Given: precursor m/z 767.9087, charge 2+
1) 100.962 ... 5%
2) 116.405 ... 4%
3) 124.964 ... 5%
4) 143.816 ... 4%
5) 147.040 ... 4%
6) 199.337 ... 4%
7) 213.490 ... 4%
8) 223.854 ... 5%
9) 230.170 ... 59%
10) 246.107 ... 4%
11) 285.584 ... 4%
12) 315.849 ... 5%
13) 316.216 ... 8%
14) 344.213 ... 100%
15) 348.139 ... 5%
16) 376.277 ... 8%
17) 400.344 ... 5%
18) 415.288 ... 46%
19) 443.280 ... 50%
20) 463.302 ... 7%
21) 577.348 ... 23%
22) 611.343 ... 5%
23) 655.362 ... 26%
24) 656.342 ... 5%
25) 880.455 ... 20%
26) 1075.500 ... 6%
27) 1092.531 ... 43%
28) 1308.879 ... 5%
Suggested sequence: (tmt)-NVPDTSDNSK(tmt) (prob. 99%)
Formula: C58[13C]8H109N15[15N]2O24
Mass error: -0.8 ppm
Backbone bonds with an ion: 6 of 9
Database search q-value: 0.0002
Protein: Serine/threonine-protein kinase MRCK beta (CDC42BPB, Q9Y5S2)
Protein's organism: Homo sapiens
Measured neutral mass: 1533.803 Da
Residues the ladder does not order: P3-D4, T5-D7
Peak assignments: 230.17 whole tag, 316.22 a1, 344.21 b1, 376.28 y1, 415.29 a2, 443.28 b2, 463.30 y2, 577.35 y3, 655.36 b4, 880.46 y6, 1075.50 y8-NH3, 1092.53 y8

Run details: The origin of the sample is Homo sapiens. The sample: material: lysate mix of HEK293, K-562, HepG2 cells and placenta; method: kinobeads pull-down, TMT labelled. The protease here was trypsin.